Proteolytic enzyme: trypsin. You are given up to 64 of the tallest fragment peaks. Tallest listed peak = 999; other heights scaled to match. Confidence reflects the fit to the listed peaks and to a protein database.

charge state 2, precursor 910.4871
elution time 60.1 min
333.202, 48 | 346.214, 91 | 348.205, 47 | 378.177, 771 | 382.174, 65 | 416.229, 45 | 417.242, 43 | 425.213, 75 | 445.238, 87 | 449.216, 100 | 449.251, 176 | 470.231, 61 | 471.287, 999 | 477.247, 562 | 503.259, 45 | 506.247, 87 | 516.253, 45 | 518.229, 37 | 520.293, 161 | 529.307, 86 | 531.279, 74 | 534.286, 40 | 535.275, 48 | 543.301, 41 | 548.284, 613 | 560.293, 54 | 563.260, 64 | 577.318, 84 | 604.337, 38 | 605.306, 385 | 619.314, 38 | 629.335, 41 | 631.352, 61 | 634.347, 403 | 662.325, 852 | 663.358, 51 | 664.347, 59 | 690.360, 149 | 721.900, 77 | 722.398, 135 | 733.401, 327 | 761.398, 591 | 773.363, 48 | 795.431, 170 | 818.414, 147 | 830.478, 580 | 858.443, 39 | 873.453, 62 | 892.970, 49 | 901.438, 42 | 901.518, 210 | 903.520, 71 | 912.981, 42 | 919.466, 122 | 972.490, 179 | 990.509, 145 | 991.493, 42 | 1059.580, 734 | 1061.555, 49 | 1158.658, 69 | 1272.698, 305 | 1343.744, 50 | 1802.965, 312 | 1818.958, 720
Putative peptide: MVFVAGGVGTAPVYPQVK (0.99)
Modified residues: none; Formula: C85H134N20O22S; Precursor error: -5.8 ppm; Share of listed intensity explained: 73%; Bond coverage: 12 of 17; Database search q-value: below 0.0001
Assignments: 378.177 = b(3); 471.287 = y(4); 477.247 = b(4); 520.293 = a(5); 548.284 = b(5); 577.318 = a(6); 605.306 = b(6); 634.347 = y(5); 662.325 = b(7); 663.358 = y(14)-H2O++; 721.900 = y(15)++; 722.398 = y(15)++ 13C; 733.401 = a(8); 761.398 = b(8); 795.431 = y(16)++; 818.414 = b(9); 830.478 = y(7); 901.438 = b(10)-H2O; 901.518 = y(8); 919.466 = b(10); 972.490 = b(11)-H2O; 990.509 = b(11); 1059.580 = y(10); 1158.658 = y(11); 1272.698 = y(13); 1343.744 = y(14)